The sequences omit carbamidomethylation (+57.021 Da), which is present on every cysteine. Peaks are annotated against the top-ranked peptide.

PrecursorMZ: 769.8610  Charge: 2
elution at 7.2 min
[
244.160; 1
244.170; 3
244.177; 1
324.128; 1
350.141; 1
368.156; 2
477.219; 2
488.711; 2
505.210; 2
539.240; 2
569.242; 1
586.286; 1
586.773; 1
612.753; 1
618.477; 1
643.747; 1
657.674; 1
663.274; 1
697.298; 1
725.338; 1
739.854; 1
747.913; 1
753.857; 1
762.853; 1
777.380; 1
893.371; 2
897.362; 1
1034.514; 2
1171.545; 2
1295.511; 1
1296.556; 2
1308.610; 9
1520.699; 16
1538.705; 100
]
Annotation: 244.170 y(2)+; 1034.514 y(10)+; 1171.545 y(11)+; 586.286 y(11)++; 1308.610 y(12)+; 368.156 b(3)+; 505.210 b(4)+; 663.274 b(6)+; 893.371 b(8)+; 612.753 b(11)++; 350.141 b(3)-H2O+; 488.711 b(9)-H2O++; 539.240 b(10)-H2O++; 477.219 a(4)+; 1538.705 precursor+
Proposed sequence: TEHHGTTETTEAPK [99%]
Formula: C63H99N19O26
Theoretical neutral mass: 1537.7009 Da
Share of listed intensity explained: 78%
Bond coverage: 7 of 13
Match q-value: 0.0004
Organism: Caulobacter vibrioides
Cleavage: one end was not made by the enzyme
Residues whose order the peaks leave open: T1-E2, G5-T6, T7-E8, T9-E11, P13-K14

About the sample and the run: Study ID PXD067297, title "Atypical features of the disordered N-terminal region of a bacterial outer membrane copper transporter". organism=Caulobacter vibrioides NA1000. Experimental condition: strain: NA1000; medium: PYE. Digestion was done with trypsin. MS/MS acquired on timsTOF Pro.